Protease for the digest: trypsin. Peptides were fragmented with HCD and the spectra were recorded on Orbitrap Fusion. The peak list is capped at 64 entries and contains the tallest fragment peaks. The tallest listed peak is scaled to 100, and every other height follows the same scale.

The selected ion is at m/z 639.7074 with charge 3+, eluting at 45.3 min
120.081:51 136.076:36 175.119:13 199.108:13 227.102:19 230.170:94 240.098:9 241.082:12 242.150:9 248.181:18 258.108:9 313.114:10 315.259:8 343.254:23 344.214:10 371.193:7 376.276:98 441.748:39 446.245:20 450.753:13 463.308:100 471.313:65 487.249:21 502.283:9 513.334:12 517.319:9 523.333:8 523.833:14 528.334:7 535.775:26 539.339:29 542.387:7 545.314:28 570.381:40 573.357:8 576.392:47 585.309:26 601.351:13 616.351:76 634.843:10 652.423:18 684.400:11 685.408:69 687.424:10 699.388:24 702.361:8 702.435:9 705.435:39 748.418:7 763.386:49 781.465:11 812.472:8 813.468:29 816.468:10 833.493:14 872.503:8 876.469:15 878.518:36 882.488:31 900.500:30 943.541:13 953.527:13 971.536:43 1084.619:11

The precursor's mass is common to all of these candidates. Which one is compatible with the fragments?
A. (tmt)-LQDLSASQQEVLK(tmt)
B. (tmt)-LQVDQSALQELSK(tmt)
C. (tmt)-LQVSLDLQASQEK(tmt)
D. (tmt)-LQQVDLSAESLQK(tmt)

Option B, (tmt)-LQVDQSALQELSK(tmt). For the b and y ions, the match counts are 3 for A, 13 for B, 4 for C and 6 for D.

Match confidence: secure
Fragment ions: 376.276 = y1 | 463.308 = y2 | 576.392 = y3 | 705.435 = y4 | 833.493 = y5 | 343.254 = b1 | 471.313 = b2 | 570.381 = b3 | 685.408 = b4 | 813.468 = b5 | 900.500 = b6 | 971.536 = b7 | 1084.619 = b8 | 687.424 = y4-H2O | 344.214 = y4-H2O++ | 816.468 = y5-NH3 | 882.488 = b6-H2O | 953.527 = b7-H2O | 315.259 = a1 | 542.387 = a3 | 872.503 = a6 | 943.541 = a7 | 240.098 = int(QE-H2O) | 242.150 = int(LQ) | 258.108 = int(QE) | 371.193 = int(LQE) | 230.170 = whole tag